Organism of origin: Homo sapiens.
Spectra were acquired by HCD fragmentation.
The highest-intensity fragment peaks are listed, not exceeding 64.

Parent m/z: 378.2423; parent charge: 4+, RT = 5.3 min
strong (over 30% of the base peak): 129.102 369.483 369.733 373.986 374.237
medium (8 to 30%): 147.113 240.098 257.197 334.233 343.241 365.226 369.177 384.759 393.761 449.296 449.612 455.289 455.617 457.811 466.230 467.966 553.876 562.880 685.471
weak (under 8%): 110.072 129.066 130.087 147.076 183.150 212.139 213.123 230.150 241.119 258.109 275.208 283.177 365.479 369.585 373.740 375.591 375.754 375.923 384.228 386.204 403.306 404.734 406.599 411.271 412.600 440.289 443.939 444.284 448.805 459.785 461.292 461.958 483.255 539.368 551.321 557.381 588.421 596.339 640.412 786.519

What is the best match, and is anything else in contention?
KEQPLKTPGKKKK (99%)

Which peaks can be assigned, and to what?
y1: 147.113
y2: 275.208
y3: 403.306
y5: 588.421
y6: 685.471
y6 2+: 343.241
y7: 786.519
y7 2+: 393.761
y8 2+: 457.811
y10 2+: 562.880
y10 3+: 375.591
y12 3+: 461.292
b3: 386.204
b4: 483.255
b5: 596.339
b12 3+: 455.289
y1-H2O: 129.102
y1-NH3: 130.087
y2-H2O: 257.197
y7-H2O 2+: 384.759
y8-H2O 2+: 448.805
y8-NH3 2+: 449.296
y10-H2O 2+: 553.876
b2-NH3: 241.119
b3-NH3: 369.177
b4-NH3: 466.230
b7-NH3 2+: 404.734
a2: 230.150
prec-H2O 4+: 373.740
prec-NH3 4+: 373.986
internal-EQ-H2O: 240.098
internal-EQ: 258.109
internal-PGK: 283.177
internal-PGKK: 411.271
internal-PLKT: 440.289
internal-PGKKK: 539.368
prec-NH3 4+ M+1: 374.237
y10 3+ M+1: 375.923

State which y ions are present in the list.
y1, y2, y3, y5, y6, y7, y8, y10 and y12.